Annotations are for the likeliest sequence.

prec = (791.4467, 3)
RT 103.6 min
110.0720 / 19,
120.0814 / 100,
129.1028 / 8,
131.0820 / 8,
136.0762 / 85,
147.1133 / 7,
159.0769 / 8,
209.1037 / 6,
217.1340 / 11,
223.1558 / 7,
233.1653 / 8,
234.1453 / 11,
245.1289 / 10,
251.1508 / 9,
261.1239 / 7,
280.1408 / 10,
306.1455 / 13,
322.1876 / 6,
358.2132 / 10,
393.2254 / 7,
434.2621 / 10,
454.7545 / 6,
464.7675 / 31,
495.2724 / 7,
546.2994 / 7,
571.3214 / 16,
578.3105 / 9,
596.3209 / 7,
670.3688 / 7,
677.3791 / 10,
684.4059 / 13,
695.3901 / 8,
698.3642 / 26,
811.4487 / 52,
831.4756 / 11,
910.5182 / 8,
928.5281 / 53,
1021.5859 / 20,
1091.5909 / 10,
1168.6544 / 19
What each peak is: 147.1133 [y1 +K] | 234.1453 [y2 +S] | 434.2621 [y4 +TV] | 571.3214 [y5 +H] | 684.4059 [y6 +L] | 831.4756 [y7 +F] | 928.5281 [y8 +P] | 464.7675 [y8++] | 1091.5909 [y9 +Y] | 546.2994 [y9++] | 159.0769 [b2 +SA] | 306.1455 [b3 +F] | 698.3642 [b7] | 811.4487 [b8 +I] | 454.7545 [b9++ +P] | 1021.5859 [b10 +L] | 1168.6544 [b11 +F] | 129.1028 [y1-H2O] | 910.5182 [y8-H2O] | 131.0820 [a2] | 670.3688 [a7] | 209.1037 [int(AH)] | 217.1340 [int(PF-CO)] | 223.1558 [int(HI-CO)] | 245.1289 [int(PF)] | 251.1508 [int(HI)] | 261.1239 [int(YP)] | 280.1408 [int(AAH)] | 322.1876 [int(AHI)] | 358.2132 [int(PLF)] | 393.2254 [int(LAAH)] | 495.2724 [int(PFLH)] | 596.3209 [int(PFLHT)] | 695.3901 [int(PFLHTV)] | 110.0720 [imm. H] | 120.0814 [imm. F] | 136.0762 [imm. Y]
Putative peptide: SAFLAAHIPLFLYPFLHTVSK
Chance of being right: 99%
Modified residues: none
Monoisotopic mass: 2371.3093 Da
Precursor error: +3.8 ppm
Intensity explained: 96%
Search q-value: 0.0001
Precursor neutral mass: 2371.318 Da
Residues whose order the peaks leave open: S1-A2, L4-H7, T18-V19

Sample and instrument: This sample is of Homo sapiens origin. Sample details: strain: U2OS; material: cells; treatment: MG132 (proteasome inhibitor); dose: 10 µM; time: 4 h; medium: DMEM with 10% fetal bovine serum; extract: diGly (K-ε-GG) antibody enrichment; fraction: pool P1. The enzyme used for digestion was trypsin. Fragment spectra were generated by HCD and measured on Q Exactive.